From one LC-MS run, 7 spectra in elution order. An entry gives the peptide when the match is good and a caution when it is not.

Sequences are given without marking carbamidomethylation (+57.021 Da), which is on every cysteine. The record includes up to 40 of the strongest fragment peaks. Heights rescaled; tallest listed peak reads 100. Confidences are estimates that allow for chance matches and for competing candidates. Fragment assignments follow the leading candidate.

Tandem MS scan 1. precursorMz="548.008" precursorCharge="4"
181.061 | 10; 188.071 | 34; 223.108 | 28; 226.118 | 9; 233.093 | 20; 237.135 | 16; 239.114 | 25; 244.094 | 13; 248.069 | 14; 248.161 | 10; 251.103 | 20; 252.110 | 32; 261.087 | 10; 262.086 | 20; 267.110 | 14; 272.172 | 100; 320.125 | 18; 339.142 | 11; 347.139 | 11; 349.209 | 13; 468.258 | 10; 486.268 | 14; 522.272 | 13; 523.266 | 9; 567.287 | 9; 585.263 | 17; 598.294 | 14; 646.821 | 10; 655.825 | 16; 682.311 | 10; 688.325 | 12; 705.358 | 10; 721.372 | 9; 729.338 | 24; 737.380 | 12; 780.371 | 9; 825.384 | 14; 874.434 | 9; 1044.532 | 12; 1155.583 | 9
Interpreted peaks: none
Proposed peptide: unassigned

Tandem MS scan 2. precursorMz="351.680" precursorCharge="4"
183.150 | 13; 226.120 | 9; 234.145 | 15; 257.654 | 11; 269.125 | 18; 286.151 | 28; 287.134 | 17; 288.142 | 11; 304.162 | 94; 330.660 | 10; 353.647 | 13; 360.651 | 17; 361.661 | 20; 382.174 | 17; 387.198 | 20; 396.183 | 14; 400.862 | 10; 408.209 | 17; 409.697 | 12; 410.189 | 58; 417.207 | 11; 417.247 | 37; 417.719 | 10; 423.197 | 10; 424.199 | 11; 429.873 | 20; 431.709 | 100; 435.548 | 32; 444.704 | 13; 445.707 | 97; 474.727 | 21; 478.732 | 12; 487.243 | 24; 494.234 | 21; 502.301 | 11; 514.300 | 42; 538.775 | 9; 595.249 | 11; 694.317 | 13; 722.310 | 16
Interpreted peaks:
  304.162 y2
  417.247 y3
  514.300 y4
  257.654 y4^2
  474.727 y8^2
  538.775 y9^2
  435.548 y11^3
  722.310 b6
  361.661 b6^2
  410.189 b7^2
  445.707 b8^2
  494.234 b9^2
  286.151 y2-H2O
  287.134 y2-NH3
  694.317 a6
Proposed peptide: VNNKDLPAPIER + a calcium ion in place of two protons (+37.947 Da) (site open)
Confidence in the match: probable
Could also be: none in contention

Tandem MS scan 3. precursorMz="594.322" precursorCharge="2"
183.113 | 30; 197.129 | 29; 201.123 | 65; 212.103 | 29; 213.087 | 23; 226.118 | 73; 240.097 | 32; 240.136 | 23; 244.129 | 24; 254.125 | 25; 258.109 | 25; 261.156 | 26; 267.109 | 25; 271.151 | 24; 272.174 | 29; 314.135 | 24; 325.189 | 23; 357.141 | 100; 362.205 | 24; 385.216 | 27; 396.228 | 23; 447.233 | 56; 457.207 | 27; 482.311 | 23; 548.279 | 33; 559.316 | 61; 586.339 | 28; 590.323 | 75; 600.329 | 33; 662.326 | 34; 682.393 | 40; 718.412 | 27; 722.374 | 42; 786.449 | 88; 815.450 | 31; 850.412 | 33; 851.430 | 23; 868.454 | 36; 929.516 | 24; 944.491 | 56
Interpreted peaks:
  261.156 y2
  362.205 y3
  718.412 y6
  357.141 b4
  244.129 y2-NH3
Proposed peptide: PGSDIKVETNK
Confidence in the match: secure
Could also be: none in contention
Intensity explained: 14%
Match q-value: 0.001

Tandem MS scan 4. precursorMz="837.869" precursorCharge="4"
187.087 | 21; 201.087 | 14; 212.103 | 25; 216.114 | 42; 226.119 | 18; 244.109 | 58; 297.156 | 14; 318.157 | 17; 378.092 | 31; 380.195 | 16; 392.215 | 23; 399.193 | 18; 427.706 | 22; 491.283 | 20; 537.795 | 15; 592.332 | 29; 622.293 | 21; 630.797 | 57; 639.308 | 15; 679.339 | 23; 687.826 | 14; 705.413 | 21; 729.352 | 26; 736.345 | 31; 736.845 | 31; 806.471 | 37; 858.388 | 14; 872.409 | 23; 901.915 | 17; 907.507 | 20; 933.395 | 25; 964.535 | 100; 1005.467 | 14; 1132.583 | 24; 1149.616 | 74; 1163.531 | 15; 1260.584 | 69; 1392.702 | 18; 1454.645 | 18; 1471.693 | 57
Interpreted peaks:
  392.215 y4
  491.283 y5
  592.332 y6
  705.413 y7
  806.471 y8
  907.507 y9
  964.535 y10
  1149.616 y12
  537.795 y11-H2O^2
  1132.583 y12-NH3
  872.409 y16-NH3^2
Proposed peptide: DTGTYYCTNWYYFDYWGQGTTLTVSSAK
Confidence in the match: probable
Could also be: none in contention
Intensity explained: 34%
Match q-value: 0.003

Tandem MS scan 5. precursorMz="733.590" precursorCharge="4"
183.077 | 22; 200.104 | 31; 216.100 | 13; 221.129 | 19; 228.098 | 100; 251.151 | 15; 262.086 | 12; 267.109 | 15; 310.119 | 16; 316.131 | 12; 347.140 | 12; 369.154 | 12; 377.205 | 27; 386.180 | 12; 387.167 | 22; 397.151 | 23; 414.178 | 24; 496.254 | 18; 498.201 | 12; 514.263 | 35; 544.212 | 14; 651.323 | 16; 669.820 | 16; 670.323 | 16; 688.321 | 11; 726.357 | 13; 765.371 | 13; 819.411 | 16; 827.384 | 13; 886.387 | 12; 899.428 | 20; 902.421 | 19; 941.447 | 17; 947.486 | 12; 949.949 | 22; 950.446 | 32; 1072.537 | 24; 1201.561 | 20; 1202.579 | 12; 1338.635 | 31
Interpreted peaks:
  377.205 y3
  514.263 y4
  651.323 y5
  765.371 y6
  902.421 y7
  1072.537 y9
  1201.561 y10
  1338.635 y11
  669.820 y11^2
  726.357 y12^2
  819.411 y14^2
  899.428 y15^2
  949.949 y16^2
  228.098 b2
  414.178 b3
  496.254 y4-H2O
  941.447 y16-NH3^2
  397.151 b3-NH3
  200.104 a2
  386.180 a3
  216.100 internal NT
  251.151 internal LH
  262.086 internal TC
  267.109 internal HE
  316.131 internal WE
  347.140 internal CSV
  369.154 internal WEA-H2O
  387.167 internal WEA
  670.323 y11^2 13C
  950.446 y16^2 13C
Proposed peptide: [Delta:H(2)C(2)]-SNWEAGNTFTCSVLHEGLHNHHTEK
Confidence in the match: probable
Could also be: none in contention
Intensity explained: 82%
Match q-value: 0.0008

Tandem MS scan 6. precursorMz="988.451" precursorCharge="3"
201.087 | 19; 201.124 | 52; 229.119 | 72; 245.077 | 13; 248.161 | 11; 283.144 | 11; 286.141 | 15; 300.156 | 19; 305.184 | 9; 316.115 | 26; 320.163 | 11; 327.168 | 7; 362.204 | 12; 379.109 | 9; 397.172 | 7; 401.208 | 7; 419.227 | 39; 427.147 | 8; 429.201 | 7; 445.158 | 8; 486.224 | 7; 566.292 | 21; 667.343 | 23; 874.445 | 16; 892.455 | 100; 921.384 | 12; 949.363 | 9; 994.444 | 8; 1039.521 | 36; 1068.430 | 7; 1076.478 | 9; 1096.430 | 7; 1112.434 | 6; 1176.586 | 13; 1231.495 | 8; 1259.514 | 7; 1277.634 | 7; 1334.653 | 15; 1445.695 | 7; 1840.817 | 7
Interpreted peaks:
  248.161 y2
  305.184 y3
  362.204 y4
  419.227 y5
  566.292 y6
  667.343 y7
  892.455 y9
  1039.521 y10
  1176.586 y11
  1277.634 y12
  1334.653 y13
  994.444 y17^2
  229.119 b2
  300.156 b3
  429.201 b4
  874.445 y9-H2O
  1445.695 y14-NH3
  201.124 a2
  201.087 internal EA
  245.077 internal ED
  286.141 internal DLG
  316.115 internal AED
  320.163 internal GVY
  327.168 internal PQT
  445.158 internal EAED
Proposed peptide: VEAEDLGVYYCW[Oxidation]QGTHFPQTFGGGTK
Confidence in the match: favoured
Could also be: none in contention

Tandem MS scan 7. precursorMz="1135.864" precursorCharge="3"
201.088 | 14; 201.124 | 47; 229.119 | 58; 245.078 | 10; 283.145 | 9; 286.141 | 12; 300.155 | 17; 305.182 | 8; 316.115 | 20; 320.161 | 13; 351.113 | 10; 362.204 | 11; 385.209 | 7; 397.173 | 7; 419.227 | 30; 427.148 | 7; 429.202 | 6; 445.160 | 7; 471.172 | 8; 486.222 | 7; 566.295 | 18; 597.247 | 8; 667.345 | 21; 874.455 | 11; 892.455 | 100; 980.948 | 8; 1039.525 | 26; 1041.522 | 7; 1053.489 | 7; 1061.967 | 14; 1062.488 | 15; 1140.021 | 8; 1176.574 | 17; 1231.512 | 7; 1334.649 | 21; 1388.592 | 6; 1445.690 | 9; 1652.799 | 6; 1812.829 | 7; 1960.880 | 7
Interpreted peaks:
  305.182 y3
  362.204 y4
  419.227 y5
  566.295 y6
  667.345 y7
  201.124 b2
  300.155 internal VEA
  316.115 internal AED
  320.161 internal GVY
  429.202 internal VEAE
  445.160 internal EAED
Proposed peptide: ISRVEAEDVGVYYCMQQREYPYTFGGGTK selected as M+2
Confidence in the match: uncertain
Could also be: ISRVEAEDVGVYYCMQ[Deamidated]QREYPYTFGGGTK selected as M+1 (outside chance); ISRVEAEDVGVYYCMQQ[Deamidated]REYPYTFGGGTK selected as M+1 (outside chance)

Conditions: The proteins were cleaved with trypsin. Fragment spectra were generated by HCD and measured on Q Exactive.